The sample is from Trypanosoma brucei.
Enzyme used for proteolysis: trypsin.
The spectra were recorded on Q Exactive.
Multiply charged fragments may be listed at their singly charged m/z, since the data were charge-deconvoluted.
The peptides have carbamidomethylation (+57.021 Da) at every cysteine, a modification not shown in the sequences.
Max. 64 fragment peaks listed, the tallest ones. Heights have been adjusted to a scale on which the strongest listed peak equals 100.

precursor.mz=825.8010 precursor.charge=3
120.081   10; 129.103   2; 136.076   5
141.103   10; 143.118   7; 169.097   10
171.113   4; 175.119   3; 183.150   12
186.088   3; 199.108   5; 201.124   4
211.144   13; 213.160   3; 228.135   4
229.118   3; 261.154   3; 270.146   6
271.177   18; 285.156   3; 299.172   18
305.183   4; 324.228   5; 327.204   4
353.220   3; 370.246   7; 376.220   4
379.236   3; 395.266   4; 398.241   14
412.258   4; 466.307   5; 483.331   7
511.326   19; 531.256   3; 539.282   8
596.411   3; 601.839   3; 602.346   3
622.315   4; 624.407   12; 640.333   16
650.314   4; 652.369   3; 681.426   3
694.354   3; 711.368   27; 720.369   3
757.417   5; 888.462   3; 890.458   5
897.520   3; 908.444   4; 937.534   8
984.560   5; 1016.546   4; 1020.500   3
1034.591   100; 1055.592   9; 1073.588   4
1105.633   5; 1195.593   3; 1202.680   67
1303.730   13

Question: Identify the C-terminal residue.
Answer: K = lysine.

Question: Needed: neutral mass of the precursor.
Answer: Result 2474.381 Da; calc: (m/z − 1.00728) × 3.

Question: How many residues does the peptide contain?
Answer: It contains 26 residues.

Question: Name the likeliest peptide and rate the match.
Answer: {"AGGIVLLGSFSAVTPAPLLATYAGTK": "99%"}

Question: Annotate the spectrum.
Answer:
y3	305.183
y4	376.220
y5	539.282
y5 2+	270.146
y6	640.333
y7	711.368
y9	937.534
y10	1034.591
y11	1105.633
y12	1202.680
y12 2+	601.839
y13	1303.730
y13 2+	652.369
b3	186.088
b4	299.172
b5	398.241
b6	511.326
b7	624.407
b8	681.426
b12	1073.588
y1-H2O	129.103
y6-H2O	622.315
b10-H2O	897.520
b11-H2O	984.560
b12-H2O	1055.592
a4	271.177
a5	370.246
a6	483.331
a7	596.411
internal PA-CO	141.103
internal GI-CO	143.118
internal PA	169.097
internal GI	171.113
internal PL-CO	183.150
internal TP	199.108
internal VT	201.124
internal PL	211.144
internal IV	213.160
internal GGI	228.135
internal PLL	324.228
internal GGIV	327.204
internal PAPL	379.236
internal APLL	395.266
immonium F	120.081
immonium Y	136.076
y12 2+ isotope	602.346

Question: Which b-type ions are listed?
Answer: b3, b4, b5, b6, b7, b8 and b12.

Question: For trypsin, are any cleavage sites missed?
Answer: Zero.

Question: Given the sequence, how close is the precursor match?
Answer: Against the calculated m/z of 825.8001, the error is +1.1 ppm.

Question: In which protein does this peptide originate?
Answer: Short-chain dehydrogenase, putative (Tb05.30H13.140, Q57VE2), residues 176 to 201.